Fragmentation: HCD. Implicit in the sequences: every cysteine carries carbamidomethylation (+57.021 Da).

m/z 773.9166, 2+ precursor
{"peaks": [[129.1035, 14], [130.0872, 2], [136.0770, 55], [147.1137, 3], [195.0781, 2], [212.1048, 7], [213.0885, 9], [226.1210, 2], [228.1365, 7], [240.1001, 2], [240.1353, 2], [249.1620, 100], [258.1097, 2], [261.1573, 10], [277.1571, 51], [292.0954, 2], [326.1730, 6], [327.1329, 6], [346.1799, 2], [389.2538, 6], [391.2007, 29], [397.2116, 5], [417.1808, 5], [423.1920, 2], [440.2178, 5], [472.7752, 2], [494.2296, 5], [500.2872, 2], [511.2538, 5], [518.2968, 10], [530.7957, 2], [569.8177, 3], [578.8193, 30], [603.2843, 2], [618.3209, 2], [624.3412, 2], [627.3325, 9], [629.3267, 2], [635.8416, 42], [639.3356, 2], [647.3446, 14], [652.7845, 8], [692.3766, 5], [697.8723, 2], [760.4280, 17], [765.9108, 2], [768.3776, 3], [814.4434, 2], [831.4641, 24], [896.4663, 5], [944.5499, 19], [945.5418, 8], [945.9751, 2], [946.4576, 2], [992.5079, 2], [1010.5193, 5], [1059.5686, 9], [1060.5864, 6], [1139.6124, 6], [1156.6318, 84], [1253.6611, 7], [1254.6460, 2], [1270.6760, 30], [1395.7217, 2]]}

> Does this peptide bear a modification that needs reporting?
No, nothing to report.

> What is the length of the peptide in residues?
13 residues in total.

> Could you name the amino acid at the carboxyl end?
Lysine (K)

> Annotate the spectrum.
147.1137 y1; 261.1573 y2; 389.2538 y3; 518.2968 y4; 647.3446 y5; 760.4280 y6; 831.4641 y7; 944.5499 y8; 472.7752 y8(2+); 1059.5686 y9; 1156.6318 y10; 578.8193 y10(2+); 1270.6760 y11; 635.8416 y11(2+); 692.3766 y12(2+); 277.1571 b2; 391.2007 b3; 603.2843 b5; 129.1035 y1-18; 130.0872 y1-17; 500.2872 y4-18; 629.3267 y5-18; 814.4434 y7-17; 1139.6124 y10-17; 569.8177 y10-18(2+); 627.3325 y11-17(2+); 249.1620 a2; 212.1048 int. NP; 213.0885 int. PD; 228.1365 int. IN; 326.1730 int. PDL; 327.1329 int. NPD; 397.2116 int. PDLA; 440.2178 int. INPD; 639.3356 int. PDLALE; 136.0770 Imm-Y

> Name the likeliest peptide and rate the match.
YINPDLALEEKNK
Est. probability: 0.99

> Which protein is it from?
Stress-induced-phosphoprotein 1 (STIP1, P31948), residues 354 to 366.

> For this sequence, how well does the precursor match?
The theoretical m/z is 773.9092, which gives an error of +9.5 ppm.

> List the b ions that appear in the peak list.
b2, b3 and b5.